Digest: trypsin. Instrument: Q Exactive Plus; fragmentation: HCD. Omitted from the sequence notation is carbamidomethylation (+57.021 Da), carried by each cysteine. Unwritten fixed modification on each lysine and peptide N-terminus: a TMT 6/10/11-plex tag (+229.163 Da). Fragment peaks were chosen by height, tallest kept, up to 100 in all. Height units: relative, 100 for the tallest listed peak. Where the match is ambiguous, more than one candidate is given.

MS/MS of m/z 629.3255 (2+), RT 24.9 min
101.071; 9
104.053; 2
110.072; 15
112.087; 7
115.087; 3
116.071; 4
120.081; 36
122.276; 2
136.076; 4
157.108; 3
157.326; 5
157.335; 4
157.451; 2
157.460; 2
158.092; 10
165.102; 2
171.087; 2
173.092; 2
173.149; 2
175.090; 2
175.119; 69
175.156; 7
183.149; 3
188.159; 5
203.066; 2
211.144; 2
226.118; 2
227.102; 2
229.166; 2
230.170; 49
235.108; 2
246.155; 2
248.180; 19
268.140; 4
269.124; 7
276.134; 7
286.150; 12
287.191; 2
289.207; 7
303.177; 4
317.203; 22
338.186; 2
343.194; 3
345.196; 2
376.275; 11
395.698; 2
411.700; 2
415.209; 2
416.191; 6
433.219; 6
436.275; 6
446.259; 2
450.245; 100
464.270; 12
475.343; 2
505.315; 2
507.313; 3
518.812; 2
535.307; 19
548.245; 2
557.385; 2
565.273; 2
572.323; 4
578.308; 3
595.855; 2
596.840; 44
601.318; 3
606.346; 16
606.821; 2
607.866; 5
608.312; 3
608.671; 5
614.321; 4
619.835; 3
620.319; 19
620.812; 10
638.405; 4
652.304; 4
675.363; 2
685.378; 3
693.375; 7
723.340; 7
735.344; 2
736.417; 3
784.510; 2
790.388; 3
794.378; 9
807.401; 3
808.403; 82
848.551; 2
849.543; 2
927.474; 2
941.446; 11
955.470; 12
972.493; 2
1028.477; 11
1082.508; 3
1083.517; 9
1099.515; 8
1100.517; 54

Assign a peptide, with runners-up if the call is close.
{"SFAASDFQR": "firm, 99%"}

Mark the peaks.
101.071 immonium Q, 112.087 immonium R-17, 120.081 immonium F, 157.108 y1-18, 158.092 y1-17, 175.119 y1, 203.066 int. SD, 230.170 whole tag, 276.134 int. FQ, 286.150 y2-17, 289.207 a1, 303.177 y2, 317.203 b1, 433.219 y3-17, 436.275 a2, 446.259 b2-18, 450.245 y3, 464.270 b2, 507.313 a3, 535.307 b3, 548.245 y4-17, 565.273 y4, 606.346 b4, 620.319 p-18^2, 620.812 p-17^2, 652.304 y5, 675.363 b5-18, 693.375 b5, 723.340 y6, 790.388 b6-18, 794.378 y7, 808.403 b6, 927.474 a7, 941.446 y8, 955.470 b7

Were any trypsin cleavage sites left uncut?
None present.

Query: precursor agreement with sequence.
Theory gives m/z 629.3249; the error is then +1.0 ppm.

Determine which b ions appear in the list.
b1, b2, b3, b4, b5, b6 and b7.